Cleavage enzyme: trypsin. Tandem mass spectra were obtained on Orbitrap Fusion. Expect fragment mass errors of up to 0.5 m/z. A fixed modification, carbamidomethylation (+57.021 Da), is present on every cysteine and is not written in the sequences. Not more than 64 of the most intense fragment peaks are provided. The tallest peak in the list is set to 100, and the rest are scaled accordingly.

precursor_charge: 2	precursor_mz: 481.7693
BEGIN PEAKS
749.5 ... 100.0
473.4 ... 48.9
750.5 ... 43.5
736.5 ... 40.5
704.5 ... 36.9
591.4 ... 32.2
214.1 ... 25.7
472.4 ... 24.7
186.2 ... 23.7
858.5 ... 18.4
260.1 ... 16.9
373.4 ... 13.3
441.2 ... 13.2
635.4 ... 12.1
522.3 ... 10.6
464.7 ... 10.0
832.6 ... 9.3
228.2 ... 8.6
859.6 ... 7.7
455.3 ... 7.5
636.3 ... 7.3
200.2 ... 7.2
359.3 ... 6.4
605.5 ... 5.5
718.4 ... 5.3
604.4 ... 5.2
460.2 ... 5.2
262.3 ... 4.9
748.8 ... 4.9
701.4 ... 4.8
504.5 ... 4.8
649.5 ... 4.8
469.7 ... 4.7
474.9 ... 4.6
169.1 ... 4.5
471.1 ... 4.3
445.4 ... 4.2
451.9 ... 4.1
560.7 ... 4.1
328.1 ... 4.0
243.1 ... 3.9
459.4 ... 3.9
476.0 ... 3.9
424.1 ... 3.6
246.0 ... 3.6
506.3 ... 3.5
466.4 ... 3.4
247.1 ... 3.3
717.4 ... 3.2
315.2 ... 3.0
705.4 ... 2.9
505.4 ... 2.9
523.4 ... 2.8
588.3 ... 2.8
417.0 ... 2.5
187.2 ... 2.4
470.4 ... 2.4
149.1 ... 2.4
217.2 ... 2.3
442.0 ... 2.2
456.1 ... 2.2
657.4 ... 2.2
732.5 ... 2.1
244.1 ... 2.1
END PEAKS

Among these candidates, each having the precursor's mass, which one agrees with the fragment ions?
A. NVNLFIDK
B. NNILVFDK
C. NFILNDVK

A
Number of matched b and y ions: 9 for A, 3 for B and 6 for C.

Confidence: high
Peaks accounted for:
186.2 a2
214.1 b2
328.1 b3
441.2 b4
522.3 y4
523.4 y4 isotope
588.3 b5
635.4 y5
701.4 b6
732.5 y6-NH3
749.5 y6
750.5 y6 isotope